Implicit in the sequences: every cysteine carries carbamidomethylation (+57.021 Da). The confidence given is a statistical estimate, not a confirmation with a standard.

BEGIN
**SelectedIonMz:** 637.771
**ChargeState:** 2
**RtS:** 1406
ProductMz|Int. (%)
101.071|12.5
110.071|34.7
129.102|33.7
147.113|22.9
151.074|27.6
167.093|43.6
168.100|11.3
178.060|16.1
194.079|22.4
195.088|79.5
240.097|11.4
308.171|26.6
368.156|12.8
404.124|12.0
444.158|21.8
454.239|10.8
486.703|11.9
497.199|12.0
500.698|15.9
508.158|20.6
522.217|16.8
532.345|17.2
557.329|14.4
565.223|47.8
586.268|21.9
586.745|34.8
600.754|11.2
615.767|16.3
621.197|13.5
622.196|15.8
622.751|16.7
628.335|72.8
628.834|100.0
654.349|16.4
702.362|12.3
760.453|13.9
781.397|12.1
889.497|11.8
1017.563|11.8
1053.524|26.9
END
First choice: GHLENNPALEK plus an iron(III) ion in place of three protons (+52.911 Da), site not determined, probability 40%
Peaks accounted for:
* 147.113 = y1
* 557.329 = y5
* 195.088 = b2
* 308.171 = b3
* 129.102 = y1-H2O
* 654.349 = y6-NH3
* 600.754 = y10-NH3++
* 167.093 = a2
* 110.071 = imm(H)

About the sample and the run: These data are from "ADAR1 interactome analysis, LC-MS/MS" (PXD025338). The specimen is from Homo sapiens. Experimental condition: strain: HEK-293T; material: cells. Digestion: trypsin. Spectra from Q Exactive, fragmentation method HCD.